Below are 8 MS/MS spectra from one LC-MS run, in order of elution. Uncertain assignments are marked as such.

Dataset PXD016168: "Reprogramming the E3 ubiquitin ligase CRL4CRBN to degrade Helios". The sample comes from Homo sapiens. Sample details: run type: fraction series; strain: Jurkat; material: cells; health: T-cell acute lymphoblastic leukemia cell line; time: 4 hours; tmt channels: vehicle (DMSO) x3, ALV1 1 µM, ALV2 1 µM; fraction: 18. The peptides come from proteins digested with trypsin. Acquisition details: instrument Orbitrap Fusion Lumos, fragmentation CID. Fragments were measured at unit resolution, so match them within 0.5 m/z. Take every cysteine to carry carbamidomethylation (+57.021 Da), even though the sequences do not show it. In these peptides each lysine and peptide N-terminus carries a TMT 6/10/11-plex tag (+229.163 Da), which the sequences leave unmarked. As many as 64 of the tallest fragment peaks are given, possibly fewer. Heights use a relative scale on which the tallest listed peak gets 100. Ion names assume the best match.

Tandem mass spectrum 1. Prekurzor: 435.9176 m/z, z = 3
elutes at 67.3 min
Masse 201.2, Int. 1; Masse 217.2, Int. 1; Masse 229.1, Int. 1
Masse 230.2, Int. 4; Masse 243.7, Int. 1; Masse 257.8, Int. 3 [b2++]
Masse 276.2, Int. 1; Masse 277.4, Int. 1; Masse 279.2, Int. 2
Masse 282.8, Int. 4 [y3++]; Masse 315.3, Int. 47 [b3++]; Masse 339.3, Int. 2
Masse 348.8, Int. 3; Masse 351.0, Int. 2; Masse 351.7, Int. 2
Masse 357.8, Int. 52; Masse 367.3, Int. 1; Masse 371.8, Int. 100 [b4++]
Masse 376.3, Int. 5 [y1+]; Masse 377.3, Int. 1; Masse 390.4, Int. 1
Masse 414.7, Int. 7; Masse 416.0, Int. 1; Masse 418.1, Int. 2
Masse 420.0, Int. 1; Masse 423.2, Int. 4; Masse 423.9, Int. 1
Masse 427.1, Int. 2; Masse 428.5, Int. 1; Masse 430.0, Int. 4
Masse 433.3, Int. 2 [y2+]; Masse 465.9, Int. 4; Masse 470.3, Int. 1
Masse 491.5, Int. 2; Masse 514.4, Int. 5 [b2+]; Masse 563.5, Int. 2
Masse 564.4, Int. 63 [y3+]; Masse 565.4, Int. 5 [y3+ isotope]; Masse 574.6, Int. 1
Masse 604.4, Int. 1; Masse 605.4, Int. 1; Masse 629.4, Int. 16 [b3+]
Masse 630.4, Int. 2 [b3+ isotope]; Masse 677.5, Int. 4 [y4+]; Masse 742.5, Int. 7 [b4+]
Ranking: {"FHDIMGK": 0.99}

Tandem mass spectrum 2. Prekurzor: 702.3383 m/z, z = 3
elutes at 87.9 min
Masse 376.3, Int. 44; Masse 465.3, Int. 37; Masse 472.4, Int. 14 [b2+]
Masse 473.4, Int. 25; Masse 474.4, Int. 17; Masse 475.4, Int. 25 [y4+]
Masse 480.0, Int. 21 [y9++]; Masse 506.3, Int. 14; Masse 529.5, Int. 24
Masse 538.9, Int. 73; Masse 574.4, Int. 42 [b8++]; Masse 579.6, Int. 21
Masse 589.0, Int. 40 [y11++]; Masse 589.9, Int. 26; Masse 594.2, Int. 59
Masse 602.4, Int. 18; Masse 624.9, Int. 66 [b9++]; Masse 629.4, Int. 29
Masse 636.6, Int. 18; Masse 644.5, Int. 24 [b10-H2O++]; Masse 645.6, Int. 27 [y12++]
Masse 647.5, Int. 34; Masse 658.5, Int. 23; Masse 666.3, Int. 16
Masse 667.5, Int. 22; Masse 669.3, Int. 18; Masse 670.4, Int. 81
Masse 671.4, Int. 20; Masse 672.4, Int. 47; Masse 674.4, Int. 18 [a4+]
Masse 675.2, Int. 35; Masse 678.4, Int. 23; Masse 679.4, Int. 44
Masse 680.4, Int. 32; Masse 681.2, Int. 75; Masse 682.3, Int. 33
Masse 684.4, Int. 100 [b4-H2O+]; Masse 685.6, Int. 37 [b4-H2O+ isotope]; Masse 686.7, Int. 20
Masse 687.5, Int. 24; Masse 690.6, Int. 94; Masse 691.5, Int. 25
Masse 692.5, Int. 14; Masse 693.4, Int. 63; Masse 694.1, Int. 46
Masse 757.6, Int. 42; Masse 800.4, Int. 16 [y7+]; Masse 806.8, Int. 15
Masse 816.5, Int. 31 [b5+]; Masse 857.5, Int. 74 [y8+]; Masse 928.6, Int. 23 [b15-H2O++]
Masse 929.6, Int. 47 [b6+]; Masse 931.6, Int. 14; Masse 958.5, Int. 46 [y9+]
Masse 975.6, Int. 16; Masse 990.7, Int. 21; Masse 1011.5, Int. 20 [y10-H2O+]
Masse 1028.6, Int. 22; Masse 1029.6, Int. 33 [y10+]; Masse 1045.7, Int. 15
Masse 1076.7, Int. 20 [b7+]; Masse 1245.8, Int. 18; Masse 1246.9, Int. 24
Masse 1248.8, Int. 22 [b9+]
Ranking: {"EITENLM(ox)ATGDLD(-h2o)QDGR": 0.50, "EITENLM(ox)ATGD(-h2o)LDQDGR": 0.25, "EITENLM(ox)ATGDLDQD(-h2o)GR": 0.10}

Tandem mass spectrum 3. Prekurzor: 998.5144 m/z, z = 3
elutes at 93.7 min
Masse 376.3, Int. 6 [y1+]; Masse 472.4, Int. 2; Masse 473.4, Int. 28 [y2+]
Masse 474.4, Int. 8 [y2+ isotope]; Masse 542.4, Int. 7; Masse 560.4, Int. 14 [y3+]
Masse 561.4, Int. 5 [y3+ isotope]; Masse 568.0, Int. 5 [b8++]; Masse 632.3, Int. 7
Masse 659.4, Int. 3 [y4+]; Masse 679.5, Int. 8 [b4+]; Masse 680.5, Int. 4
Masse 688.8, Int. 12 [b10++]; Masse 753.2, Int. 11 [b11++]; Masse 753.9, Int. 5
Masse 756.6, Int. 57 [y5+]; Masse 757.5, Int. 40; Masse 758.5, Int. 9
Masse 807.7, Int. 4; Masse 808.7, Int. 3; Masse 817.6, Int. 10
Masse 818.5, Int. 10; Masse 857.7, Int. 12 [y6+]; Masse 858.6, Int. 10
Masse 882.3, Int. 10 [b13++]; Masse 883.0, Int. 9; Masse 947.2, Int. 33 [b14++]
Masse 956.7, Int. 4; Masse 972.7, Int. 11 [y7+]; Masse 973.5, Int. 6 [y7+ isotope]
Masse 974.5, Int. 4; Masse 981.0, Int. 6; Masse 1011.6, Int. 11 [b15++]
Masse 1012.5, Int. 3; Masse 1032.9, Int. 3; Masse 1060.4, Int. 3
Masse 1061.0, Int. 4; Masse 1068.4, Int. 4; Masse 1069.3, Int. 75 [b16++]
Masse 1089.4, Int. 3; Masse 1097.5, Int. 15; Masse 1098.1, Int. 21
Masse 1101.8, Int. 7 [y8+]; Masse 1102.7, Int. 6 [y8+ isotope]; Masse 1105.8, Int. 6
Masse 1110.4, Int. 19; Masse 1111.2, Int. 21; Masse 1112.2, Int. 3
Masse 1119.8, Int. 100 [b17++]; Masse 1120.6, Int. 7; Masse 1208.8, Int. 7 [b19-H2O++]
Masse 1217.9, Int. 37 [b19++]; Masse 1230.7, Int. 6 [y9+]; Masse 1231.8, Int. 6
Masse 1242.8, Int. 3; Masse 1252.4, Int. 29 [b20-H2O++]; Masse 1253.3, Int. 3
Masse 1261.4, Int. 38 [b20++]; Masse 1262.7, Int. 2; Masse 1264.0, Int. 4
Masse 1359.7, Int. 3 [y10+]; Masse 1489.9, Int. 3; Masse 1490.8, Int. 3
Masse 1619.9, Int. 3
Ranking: {"QLAHQAQQQ(deam)LEEEEEDTPVSPK": 0.25, "QLAHQ(deam)AQQQLEEEEEDTPVSPK": 0.20, "QLAHQAQQ(deam)QLEEEEEDTPVSPK": 0.20, "QLAHQAQ(deam)QQLEEEEEDTPVSPK": 0.20}

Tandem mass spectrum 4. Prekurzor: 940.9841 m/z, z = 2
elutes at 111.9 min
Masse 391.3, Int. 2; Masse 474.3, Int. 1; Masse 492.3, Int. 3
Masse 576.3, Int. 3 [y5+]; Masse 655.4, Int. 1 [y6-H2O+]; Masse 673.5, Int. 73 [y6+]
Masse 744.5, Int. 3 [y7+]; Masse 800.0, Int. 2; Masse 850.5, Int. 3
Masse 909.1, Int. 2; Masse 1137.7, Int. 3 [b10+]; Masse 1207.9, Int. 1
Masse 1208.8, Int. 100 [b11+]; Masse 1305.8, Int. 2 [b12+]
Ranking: {"GSGTGIYSNAAPPPVTY": 0.60}

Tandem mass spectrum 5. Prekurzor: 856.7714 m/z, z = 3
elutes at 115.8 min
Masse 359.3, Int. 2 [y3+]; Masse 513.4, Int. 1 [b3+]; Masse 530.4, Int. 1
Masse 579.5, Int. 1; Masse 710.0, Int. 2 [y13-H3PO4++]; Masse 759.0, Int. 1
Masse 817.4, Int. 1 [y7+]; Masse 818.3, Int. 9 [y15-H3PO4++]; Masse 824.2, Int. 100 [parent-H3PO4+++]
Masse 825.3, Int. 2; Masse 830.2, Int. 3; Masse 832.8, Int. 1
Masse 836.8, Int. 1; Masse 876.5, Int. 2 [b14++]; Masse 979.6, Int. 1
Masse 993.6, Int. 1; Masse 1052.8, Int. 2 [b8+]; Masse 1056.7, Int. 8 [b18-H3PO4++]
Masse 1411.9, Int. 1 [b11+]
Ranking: {"LGLPLLTDCAQPSRPHGS(ph)PSR": 0.85}

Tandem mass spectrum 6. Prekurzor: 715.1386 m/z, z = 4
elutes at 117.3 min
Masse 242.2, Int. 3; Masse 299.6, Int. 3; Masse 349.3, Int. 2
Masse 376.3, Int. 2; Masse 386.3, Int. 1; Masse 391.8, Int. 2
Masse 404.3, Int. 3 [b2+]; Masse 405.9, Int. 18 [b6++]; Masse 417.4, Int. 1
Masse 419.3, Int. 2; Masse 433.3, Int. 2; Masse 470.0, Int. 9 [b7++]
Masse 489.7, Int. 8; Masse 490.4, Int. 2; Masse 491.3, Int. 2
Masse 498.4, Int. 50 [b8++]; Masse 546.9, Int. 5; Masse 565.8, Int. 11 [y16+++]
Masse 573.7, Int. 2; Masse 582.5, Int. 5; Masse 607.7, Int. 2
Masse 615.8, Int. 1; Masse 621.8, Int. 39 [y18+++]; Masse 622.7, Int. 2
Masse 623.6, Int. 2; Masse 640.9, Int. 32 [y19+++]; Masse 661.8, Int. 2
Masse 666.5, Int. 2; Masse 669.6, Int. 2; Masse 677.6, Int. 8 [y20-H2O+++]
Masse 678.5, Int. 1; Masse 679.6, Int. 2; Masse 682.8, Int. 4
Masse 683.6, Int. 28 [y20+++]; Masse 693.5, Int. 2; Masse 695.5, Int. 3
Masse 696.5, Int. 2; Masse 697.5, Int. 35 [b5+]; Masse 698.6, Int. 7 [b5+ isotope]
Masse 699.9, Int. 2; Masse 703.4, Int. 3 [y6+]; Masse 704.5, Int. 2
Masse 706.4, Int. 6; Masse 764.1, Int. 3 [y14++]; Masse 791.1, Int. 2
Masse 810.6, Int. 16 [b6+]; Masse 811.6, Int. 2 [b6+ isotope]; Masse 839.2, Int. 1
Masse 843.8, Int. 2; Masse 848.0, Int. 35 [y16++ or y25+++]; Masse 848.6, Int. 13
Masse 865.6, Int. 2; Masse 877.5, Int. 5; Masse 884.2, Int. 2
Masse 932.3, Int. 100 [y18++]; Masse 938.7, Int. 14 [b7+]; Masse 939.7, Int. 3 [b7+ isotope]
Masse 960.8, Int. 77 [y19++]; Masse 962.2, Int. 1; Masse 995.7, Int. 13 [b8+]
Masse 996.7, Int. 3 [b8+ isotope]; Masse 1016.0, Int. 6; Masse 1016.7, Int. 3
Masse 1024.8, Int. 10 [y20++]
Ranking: {"SSPPVLQGPAPAGFSQHPGLLVPHTH": 0.90}

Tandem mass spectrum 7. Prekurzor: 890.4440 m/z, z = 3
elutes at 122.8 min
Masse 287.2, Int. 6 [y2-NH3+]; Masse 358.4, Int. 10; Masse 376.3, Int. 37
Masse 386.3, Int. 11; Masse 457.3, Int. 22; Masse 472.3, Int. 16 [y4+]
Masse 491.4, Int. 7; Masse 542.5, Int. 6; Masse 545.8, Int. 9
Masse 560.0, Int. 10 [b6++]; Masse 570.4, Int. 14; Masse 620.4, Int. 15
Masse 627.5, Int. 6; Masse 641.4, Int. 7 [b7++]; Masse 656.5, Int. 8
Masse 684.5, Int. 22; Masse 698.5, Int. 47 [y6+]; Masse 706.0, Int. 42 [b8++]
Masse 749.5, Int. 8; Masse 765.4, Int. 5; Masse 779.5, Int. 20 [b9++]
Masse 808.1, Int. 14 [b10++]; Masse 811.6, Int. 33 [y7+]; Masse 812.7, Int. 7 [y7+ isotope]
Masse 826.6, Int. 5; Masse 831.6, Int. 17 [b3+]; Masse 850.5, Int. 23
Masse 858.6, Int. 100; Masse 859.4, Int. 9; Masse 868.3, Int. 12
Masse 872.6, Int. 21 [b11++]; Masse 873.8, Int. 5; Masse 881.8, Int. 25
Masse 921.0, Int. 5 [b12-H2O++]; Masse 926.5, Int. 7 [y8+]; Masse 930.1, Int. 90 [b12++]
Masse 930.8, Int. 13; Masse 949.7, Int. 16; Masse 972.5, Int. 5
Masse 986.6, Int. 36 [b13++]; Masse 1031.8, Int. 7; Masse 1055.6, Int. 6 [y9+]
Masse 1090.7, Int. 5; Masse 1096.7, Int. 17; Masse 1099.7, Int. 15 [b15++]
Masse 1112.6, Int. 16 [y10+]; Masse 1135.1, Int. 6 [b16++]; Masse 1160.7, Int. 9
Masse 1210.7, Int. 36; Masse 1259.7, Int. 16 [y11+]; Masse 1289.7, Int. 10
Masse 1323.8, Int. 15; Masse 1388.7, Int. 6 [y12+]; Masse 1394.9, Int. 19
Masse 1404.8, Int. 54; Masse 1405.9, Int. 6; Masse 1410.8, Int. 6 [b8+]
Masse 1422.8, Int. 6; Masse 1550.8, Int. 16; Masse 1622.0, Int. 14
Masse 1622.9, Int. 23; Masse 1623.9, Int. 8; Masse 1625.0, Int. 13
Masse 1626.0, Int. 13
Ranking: {"KEDGT(-h2o)FYEFGEDIPEAPER": 0.55, "KED(-h2o)GTFYEFGEDIPEAPER": 0.30}

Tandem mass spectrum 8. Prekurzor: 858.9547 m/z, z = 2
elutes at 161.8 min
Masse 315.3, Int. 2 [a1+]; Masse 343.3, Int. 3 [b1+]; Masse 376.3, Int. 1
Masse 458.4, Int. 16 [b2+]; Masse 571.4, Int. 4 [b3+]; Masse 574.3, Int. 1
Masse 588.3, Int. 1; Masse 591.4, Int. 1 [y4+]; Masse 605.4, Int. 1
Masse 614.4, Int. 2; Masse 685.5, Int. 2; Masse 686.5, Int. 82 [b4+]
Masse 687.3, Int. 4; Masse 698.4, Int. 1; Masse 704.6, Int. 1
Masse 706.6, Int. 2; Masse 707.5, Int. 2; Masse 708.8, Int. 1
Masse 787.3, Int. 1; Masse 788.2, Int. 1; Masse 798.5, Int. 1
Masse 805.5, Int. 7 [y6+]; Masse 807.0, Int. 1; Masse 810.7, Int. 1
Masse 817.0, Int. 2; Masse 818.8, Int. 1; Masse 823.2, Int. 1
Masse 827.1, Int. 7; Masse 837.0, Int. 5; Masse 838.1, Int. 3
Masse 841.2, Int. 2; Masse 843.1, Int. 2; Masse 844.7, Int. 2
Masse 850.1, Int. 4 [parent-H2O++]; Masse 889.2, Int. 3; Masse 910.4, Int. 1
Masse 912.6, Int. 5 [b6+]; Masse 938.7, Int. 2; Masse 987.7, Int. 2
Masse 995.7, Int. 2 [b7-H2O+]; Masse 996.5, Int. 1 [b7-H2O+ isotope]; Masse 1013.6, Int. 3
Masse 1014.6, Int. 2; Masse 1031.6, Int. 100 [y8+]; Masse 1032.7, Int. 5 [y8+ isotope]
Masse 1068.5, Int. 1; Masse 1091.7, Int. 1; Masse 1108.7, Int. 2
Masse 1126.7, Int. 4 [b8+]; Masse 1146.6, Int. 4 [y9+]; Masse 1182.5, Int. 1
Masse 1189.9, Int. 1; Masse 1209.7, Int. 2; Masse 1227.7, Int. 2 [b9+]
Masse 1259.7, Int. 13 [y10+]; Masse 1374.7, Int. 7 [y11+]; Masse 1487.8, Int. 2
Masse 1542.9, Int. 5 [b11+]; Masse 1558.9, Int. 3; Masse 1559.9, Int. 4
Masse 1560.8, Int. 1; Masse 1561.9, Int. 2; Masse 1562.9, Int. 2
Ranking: {"LDIDPETITWQ(deam)R": 0.98}